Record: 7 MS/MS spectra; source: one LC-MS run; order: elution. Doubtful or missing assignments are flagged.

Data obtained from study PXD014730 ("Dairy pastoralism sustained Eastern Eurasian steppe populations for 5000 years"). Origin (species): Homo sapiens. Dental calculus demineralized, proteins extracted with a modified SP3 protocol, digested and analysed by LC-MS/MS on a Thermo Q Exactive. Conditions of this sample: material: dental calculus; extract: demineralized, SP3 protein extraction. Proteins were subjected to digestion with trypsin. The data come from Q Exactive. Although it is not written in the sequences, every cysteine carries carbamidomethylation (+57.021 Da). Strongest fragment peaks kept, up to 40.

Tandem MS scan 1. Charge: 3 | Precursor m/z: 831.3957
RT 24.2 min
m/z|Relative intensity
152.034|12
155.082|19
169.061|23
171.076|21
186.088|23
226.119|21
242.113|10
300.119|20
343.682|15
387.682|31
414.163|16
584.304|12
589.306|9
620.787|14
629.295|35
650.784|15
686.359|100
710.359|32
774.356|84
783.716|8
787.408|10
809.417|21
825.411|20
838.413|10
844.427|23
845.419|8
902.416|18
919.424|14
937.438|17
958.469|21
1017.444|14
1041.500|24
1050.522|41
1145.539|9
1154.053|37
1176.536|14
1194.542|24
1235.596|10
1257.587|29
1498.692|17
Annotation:
- 155.08: internal PG
- 169.06: b2-NH3
- 171.08: internal P(ox)G
- 186.09: b2
- 226.12: internal QP
- 242.11: internal GAP(ox)
- 300.12: internal GEP(ox)
- 343.68: y7++
- 414.16: internal P(ox)GEN
- 584.30: internal P(ox)GVKGE
- 589.31: y6
- 620.79: y13-NH3++
- 629.30: y13++
- 686.36: y7
- 787.41: y8
- 844.43: y9
- 958.47: y10
- 1041.50: y22++
- 1145.54: y25-NH3++
- 1154.05: y25++
- 1235.60: b14
- 1257.59: y13
- 1498.69: y16
Possible sequences: {"GQPGAP(ox)GVKGEP(ox)GAP(ox)GENGTPGQTGAR": "unlikely, 35%"}

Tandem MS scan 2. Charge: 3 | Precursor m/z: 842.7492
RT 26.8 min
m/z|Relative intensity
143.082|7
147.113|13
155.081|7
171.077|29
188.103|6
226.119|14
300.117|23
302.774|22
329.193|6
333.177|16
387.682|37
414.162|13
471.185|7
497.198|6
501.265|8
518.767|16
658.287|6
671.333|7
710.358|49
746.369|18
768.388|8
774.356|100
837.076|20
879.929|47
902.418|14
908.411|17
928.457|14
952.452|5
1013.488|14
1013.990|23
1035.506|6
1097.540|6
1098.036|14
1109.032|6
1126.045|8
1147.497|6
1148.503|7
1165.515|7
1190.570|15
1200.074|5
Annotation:
- 147.11: y1
- 155.08: b2
- 226.12: internal GPA
- 300.12: internal P(ox)GE
- 333.18: y3
- 501.27: y5
- 518.77: b11++
- 671.33: y7
- 746.37: b16++
- 768.39: y8
- 837.08: precursor-NH3+++
- 879.93: b19++
- 928.46: b20++
- 1013.49: b22++
- 1013.99: b22++ isotope
- 1035.51: y11
- 1097.54: b24++
- 1098.04: b24++ isotope
- 1126.05: b25++
- 1190.57: b26++
Possible sequences: {"GPRGETGPAGRP(ox)GEVGPP(ox)GPP(ox)GPAGEK": "unlikely, 35%"}

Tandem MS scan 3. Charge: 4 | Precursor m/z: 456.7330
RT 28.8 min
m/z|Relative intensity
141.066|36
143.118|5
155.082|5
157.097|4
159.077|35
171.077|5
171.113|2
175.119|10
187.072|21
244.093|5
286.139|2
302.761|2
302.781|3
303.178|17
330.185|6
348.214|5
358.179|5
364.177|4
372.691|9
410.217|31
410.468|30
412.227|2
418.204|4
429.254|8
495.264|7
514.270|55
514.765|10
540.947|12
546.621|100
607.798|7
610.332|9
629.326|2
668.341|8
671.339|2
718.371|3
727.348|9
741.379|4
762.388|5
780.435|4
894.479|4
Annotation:
- 143.12: internal GL-CO
- 155.08: internal PG
- 159.08: a2
- 171.08: internal P(ox)G
- 171.11: internal GL
- 175.12: y1
- 187.07: b2
- 244.09: internal DGA
- 303.18: y3
- 364.18: y7-NH3++
- 372.69: y7++
- 410.22: y16++++
- 410.47: y16++++ isotope
- 418.20: y4
- 495.26: y14+++
- 514.27: y15+++
- 514.77: y10++
- 546.62: y16+++
- 607.80: y12++
- 610.33: b6
- 727.35: y7-NH3
- 762.39: y15-NH3++
Possible sequences: {"GEPGLRGEIGNP(ox)GRDGAR": "likely, 70%"}

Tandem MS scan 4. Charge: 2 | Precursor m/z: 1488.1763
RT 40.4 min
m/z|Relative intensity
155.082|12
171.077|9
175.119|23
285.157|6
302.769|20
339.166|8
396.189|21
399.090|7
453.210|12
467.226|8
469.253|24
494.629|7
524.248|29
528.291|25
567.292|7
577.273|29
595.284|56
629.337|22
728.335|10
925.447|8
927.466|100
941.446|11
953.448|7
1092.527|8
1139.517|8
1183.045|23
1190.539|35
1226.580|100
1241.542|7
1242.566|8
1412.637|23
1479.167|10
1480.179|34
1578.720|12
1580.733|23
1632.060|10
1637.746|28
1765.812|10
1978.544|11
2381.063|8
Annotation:
- 155.08: b2
- 171.08: internal P(ox)G
- 175.12: y1
- 339.17: internal PP(ox)GA
- 396.19: b5
- 467.23: b6
- 524.25: b7
- 528.29: y6
- 567.29: a8
- 577.27: b8-H2O
- 595.28: b8
- 629.34: y7
- 927.47: y10
- 1226.58: y13
- 1412.64: y15
- 1479.17: precursor-H2O++
- 1580.73: y17
- 1637.75: y18
- 1765.81: y19
- 2381.06: y25
Possible sequences: {"GPP(ox)GAAGAP(ox)GP(ox)QGFQGPAGEP(ox)GEP(ox)GQTGPAGAR": "unlikely, 35%"}

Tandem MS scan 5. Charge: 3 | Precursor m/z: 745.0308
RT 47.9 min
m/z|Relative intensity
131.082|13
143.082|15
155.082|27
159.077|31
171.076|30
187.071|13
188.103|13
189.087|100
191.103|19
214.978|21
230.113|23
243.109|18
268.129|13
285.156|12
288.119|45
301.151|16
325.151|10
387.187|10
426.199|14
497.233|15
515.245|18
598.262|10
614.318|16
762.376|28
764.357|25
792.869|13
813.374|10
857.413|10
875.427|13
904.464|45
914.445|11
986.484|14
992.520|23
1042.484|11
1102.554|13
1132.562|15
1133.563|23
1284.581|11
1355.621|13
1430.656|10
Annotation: no ion series assigned
Possible sequences: no reliable match

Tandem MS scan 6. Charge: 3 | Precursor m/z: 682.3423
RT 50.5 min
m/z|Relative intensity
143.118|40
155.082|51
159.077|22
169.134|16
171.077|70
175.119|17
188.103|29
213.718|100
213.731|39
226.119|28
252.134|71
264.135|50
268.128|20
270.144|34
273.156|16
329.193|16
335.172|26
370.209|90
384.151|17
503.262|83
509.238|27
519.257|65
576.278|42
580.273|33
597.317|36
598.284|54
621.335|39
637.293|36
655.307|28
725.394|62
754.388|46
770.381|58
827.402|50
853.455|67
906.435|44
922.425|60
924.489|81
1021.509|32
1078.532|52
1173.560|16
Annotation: no ion series assigned
Possible sequences: no peptide assigned

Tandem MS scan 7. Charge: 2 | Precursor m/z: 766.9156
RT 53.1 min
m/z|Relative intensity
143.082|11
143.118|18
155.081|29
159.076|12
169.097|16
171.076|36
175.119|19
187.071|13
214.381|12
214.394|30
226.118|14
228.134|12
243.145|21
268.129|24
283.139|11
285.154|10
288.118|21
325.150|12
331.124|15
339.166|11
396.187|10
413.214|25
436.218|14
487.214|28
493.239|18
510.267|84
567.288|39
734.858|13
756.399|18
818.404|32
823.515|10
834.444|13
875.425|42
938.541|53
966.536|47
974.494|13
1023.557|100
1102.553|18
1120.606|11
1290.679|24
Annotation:
- 228.13: b3
- 283.14: internal GQP
- 285.15: b4
- 396.19: b5-NH3
- 413.21: b5
- 493.24: b6-NH3
- 510.27: b6
- 567.29: b7
- 966.54: y10
- 1023.56: y11
- 1120.61: y12
Possible sequences: {"GAVGQPGIGFPGPPGPK": "likely, 65%"}